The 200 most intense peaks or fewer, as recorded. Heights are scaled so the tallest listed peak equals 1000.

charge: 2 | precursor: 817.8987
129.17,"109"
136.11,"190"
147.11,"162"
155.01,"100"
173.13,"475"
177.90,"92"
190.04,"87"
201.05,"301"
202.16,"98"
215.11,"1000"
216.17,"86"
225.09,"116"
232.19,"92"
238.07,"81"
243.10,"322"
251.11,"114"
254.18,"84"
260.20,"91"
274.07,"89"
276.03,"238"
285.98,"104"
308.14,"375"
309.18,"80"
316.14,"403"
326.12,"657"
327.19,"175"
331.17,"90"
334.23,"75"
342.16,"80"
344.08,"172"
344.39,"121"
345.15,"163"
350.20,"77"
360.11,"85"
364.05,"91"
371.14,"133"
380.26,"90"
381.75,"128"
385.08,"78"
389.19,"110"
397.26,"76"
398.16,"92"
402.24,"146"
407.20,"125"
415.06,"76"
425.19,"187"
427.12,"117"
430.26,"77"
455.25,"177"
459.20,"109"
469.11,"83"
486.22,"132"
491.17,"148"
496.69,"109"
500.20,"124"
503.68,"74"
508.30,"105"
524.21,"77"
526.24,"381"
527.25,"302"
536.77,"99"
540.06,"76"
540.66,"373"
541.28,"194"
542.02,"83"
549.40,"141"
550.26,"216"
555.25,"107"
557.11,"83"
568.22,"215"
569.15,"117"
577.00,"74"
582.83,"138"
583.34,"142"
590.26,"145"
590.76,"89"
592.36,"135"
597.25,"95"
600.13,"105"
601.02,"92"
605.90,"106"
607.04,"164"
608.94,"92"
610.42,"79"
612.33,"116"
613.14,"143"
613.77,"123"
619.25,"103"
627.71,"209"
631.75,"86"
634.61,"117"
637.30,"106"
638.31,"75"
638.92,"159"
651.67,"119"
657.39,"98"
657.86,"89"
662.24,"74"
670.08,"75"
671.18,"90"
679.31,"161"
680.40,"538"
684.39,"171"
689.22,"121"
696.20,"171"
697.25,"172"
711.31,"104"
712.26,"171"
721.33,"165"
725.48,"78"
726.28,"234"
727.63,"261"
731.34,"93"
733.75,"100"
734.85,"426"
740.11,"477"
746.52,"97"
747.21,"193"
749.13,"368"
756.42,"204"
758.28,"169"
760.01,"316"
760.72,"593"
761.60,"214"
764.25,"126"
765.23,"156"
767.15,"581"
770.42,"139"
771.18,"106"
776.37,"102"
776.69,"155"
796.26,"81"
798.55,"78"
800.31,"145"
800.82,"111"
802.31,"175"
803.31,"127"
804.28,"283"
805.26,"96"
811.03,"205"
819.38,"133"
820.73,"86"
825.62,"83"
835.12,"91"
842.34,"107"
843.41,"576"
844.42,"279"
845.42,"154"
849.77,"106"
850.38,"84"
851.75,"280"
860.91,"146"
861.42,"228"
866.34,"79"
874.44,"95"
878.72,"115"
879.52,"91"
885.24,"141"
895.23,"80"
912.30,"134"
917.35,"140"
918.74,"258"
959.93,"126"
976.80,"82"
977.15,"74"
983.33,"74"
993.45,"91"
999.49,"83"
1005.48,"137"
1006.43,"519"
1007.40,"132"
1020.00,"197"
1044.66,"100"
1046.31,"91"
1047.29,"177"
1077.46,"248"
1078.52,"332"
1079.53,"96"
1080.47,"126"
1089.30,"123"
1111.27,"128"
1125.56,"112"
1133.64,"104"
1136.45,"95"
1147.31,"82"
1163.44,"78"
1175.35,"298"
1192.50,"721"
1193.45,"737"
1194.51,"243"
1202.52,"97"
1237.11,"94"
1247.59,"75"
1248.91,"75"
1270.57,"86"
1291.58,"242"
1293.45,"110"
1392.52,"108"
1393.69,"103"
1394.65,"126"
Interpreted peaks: 215.11 (a2); 1192.50 (y10); 326.12 (b3-H2O); 843.41 (y7); 680.40 (b12(2+)); 1006.43 (y8); 316.14 (a3); 526.24 (y4); 243.10 (b2); 844.42 (y7+i); 1077.46 (y9); 1291.58 (y11); 276.03 (y2); 756.42 (y6); 136.11 (imm Y); 425.19 (b4-H2O); 344.08 (b3); 147.11 (y1); 371.14 (y3-H2O); 1007.40 (y8+i); 225.09 (b2-H2O); 389.19 (y3); 637.30 (y5-H2O or y11-H2O(2+)); 503.68 (y8(2+))
Proposed peptide: EITVDAYSTEHIEK - 99%
PTMs: none; Chemical formula: C71H111N17O27; Error: -0.4 ppm; Matched intensity: 23%; Cleavages seen: 11 of 13; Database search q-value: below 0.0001; Protein: Malate dehydrogenase (Oxaloacetate decarboxylating) (Tery_3983, Q10XL6); Order not fixed by the main ion series: E1-I2, T9-E10

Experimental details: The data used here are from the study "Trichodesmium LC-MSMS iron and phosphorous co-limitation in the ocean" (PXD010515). This sample is of Trichodesmium erythraeum IMS101 origin. Trichodesmium erythraeum IMS101 was grown under replete, iron-limited, phosphorus-limited and Fe/P co-limited conditions. Cell lines had been selected under 380 or 750 ppm CO2 for about 7 years. The study compares label-free proteomes across nutrient and CO2 treatments with three biological replicates each. The sample: strain: IMS101. The sample was digested using trypsin. Which instrument? Orbitrap Fusion. Low-resolution MS/MS; allow 0.5 m/z on fragment masses.